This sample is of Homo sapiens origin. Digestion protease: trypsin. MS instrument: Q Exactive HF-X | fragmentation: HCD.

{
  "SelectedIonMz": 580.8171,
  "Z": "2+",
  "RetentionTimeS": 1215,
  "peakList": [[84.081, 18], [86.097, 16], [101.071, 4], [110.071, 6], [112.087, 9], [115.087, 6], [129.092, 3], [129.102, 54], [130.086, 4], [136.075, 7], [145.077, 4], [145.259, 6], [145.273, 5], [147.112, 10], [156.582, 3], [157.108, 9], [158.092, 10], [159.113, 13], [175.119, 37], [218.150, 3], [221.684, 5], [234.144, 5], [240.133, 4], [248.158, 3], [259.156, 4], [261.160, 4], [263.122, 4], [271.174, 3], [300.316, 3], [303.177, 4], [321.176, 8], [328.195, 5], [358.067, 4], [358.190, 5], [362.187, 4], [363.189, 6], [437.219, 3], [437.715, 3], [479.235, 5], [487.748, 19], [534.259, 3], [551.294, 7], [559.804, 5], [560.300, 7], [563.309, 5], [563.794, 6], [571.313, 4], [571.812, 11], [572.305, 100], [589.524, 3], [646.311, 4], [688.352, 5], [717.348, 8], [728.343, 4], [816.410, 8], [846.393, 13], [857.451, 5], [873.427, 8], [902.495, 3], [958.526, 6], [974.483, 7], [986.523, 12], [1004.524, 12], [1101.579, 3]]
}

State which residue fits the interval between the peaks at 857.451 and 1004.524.
Gap of 147.073 observed, consistent with residue mass 147.068 for phenylalanine (F).

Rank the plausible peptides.
RFQQQQGLR, 99%

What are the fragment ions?
86.097,imm(L/I)
101.071,imm(Q)
112.087,imm(R-NH3)
157.108,y(1)-H2O
158.092,y(1)-NH3
175.119,y(1)
271.174,y(2)-NH3
328.195,y(3)-NH3
437.219,b(7)++
571.812,precursor-H2O++
572.305,precursor-NH3++
688.352,b(5)
816.410,b(6)
857.451,y(7)
873.427,b(7)
958.526,a(8)
986.523,b(8)
1004.524,y(8)